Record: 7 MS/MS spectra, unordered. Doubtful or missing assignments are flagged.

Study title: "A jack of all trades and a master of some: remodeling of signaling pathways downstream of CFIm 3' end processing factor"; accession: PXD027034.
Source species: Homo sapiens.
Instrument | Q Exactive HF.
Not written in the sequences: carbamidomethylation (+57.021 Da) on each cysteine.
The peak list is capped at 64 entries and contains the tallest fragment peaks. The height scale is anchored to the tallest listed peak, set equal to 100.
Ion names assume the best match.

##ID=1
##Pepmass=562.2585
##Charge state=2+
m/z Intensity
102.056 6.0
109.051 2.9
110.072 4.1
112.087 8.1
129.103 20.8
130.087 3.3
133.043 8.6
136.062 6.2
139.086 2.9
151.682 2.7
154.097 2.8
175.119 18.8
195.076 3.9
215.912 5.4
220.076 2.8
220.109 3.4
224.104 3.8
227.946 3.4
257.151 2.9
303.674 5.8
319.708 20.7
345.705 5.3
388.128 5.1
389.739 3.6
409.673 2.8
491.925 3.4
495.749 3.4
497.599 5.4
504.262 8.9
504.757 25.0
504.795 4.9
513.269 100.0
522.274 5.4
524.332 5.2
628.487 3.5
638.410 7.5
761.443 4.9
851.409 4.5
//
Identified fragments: nothing assigned
Call: no confident match

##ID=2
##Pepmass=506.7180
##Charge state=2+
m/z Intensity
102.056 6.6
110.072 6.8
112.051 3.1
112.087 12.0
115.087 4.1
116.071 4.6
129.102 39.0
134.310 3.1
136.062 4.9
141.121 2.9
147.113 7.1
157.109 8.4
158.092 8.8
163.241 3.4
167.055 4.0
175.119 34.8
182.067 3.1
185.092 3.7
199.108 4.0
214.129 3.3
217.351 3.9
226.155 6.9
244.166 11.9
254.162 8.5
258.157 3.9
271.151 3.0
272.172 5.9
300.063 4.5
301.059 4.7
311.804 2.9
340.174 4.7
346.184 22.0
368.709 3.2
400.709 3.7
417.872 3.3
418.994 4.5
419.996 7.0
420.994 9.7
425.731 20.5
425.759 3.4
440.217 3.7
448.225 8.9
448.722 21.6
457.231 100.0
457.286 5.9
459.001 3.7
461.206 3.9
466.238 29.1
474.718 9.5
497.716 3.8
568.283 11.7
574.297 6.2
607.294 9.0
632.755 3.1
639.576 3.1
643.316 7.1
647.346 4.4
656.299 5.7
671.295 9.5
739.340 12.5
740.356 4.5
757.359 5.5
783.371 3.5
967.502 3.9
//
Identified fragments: nothing assigned
Call: not identified

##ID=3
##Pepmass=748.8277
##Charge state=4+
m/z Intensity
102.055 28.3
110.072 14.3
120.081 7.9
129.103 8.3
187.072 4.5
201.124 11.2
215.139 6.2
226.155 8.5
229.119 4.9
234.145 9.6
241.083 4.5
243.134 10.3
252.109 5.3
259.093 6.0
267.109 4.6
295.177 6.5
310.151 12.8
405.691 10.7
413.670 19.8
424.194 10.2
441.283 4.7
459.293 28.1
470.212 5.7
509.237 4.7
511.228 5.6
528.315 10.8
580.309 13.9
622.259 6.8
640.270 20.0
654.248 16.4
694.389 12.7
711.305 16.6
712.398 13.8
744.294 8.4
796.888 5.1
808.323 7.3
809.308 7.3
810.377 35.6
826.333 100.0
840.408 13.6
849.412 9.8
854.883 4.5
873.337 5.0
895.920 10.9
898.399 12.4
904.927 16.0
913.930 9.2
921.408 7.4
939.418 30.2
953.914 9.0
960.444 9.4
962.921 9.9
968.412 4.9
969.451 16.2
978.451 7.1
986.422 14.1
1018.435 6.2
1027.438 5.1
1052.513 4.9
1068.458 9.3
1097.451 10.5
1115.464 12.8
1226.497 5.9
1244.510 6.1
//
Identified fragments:
| m/z | ion |
|---|---|
| 102.055 | imm. E |
| 110.072 | imm. H |
| 120.081 | imm. F |
| 129.103 | y1-H2O |
| 187.072 | AD internal |
| 201.124 | DL-CO internal |
| 215.139 | LE-CO internal |
| 226.155 | PK internal |
| 229.119 | DL internal |
| 234.145 | y2 |
| 241.083 | EE-H2O internal |
| 243.134 | LE internal |
| 252.109 | HN internal |
| 259.093 | EE internal |
| 267.109 | EH internal |
| 310.151 | b3 |
| 405.691 | y7++ |
| 413.670 | b8++ |
| 424.194 | b4 |
| 441.283 | y4-H2O |
| 459.293 | y4 |
| 470.212 | b9++ |
| 509.237 | EHEL internal |
| 511.228 | b5 |
| 528.315 | y5-H3PO4 |
| 622.259 | b6-H2O |
| 640.270 | b6 |
| 711.305 | b7 |
| 712.398 | y7-H3PO4 |
| 808.323 | b8-H2O |
| 809.308 | b8-NH3 |
| 810.377 | y7 |
| 826.333 | b8 |
| 849.412 | y15-H3PO4++ |
| 854.883 | y14++ |
| 898.399 | y15++ |
| 913.930 | y16-H3PO4++ |
| 921.408 | b9-H2O |
| 939.418 | b9 |
| 953.914 | y16-H2O++ |
| 962.921 | y16++ |
| 978.451 | y17-H3PO4++ |
| 1018.435 | b18-H2O++ |
| 1027.438 | b18++ |
| 1068.458 | b10 |
Call: TAHNSEADLEESFNEHELEPSS[Phospho]PKSK [probable, 95%]
PTMs: phosphorylation on S22; Cleavages seen: 14 of 25

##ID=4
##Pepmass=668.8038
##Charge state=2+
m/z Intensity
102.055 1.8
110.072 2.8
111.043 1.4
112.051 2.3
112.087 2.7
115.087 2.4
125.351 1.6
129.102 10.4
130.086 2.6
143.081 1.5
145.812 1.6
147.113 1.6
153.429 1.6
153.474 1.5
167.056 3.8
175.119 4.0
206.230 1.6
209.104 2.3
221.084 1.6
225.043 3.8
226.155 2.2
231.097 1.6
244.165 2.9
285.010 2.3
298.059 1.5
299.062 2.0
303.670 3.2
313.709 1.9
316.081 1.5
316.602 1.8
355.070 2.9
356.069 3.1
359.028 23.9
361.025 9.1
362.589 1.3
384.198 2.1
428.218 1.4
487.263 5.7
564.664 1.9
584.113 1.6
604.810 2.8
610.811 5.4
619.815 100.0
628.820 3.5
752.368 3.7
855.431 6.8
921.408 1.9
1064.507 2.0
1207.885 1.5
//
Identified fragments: nothing assigned
Call: unassigned

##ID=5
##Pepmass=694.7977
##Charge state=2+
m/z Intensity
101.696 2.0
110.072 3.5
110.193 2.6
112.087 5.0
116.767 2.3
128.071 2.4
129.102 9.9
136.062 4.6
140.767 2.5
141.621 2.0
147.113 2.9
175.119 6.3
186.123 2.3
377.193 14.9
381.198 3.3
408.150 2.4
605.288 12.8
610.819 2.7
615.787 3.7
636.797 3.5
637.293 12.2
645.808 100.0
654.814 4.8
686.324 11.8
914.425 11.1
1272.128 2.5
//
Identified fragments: nothing assigned
Call: not identified

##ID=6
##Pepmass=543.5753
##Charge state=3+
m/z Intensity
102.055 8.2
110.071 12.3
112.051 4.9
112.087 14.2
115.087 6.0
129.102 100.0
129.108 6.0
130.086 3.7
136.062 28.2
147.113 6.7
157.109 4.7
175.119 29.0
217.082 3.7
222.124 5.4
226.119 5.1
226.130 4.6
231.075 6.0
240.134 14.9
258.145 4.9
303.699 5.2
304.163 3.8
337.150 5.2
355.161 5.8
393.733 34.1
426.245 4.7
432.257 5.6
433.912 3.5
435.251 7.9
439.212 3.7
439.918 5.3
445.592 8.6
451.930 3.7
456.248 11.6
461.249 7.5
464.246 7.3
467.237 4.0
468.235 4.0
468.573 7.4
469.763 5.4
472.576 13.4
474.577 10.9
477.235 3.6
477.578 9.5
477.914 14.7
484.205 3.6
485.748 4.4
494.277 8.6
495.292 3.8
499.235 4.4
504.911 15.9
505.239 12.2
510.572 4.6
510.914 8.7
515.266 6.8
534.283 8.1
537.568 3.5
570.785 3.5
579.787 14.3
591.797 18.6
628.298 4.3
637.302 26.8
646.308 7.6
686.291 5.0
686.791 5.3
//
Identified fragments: nothing assigned
Call: no confident match

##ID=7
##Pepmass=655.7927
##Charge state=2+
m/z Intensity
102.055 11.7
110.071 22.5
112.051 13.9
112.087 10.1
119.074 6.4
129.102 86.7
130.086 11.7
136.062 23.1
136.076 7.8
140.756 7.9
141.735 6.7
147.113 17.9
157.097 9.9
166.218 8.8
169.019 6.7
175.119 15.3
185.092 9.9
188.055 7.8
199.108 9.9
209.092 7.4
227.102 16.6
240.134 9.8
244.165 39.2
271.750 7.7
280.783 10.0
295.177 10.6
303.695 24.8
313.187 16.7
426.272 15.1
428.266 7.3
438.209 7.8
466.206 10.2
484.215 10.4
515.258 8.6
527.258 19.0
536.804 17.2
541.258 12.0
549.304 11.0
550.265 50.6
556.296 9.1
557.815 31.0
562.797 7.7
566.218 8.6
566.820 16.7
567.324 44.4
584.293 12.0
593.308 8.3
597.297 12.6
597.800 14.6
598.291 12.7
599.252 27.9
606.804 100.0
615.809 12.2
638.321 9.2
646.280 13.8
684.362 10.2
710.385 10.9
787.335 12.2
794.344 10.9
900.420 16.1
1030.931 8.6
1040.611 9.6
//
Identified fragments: nothing assigned
Call: unassigned